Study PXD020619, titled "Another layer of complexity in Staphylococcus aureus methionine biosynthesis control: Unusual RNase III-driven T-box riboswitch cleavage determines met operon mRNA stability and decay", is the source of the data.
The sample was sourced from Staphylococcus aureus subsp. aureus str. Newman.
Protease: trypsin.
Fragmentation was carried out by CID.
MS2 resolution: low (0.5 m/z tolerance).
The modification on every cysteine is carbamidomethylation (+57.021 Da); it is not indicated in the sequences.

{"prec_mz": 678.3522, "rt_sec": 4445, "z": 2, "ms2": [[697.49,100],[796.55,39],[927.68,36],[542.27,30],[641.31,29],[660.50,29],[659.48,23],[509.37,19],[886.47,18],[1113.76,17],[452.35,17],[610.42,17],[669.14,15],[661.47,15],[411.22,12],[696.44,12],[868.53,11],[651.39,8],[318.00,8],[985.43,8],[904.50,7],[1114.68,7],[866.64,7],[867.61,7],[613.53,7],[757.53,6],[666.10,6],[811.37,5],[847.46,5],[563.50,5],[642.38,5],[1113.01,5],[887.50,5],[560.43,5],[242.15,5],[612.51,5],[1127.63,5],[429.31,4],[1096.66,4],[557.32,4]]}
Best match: ELGEMVSTGPISK[Label:13C(6)15N(2)]
Posterior probability: 99%
Modifications: a heavy SILAC label on K13
Precursor mass error: +0.4 ppm
Protein: Probable cell division protein WhiA (whiA, A6QF75)
Protein positions: 277-289
Species: Staphylococcus aureus
Neutral mass: 1354.690 Da
Peak labels: {"y2": 242.15, "b4-H2O": 411.22, "b4": 429.31, "y4": 452.35, "y5": 509.37, "b5-H2O": 542.27, "y11²⁺": 557.32, "b5": 560.43, "y6": 610.42, "b6-H2O": 641.31, "b6": 659.48, "y7": 697.49, "y8": 796.55, "b8": 847.46, "b9-H2O": 886.47, "b9": 904.50, "y9": 927.68, "y11": 1113.76}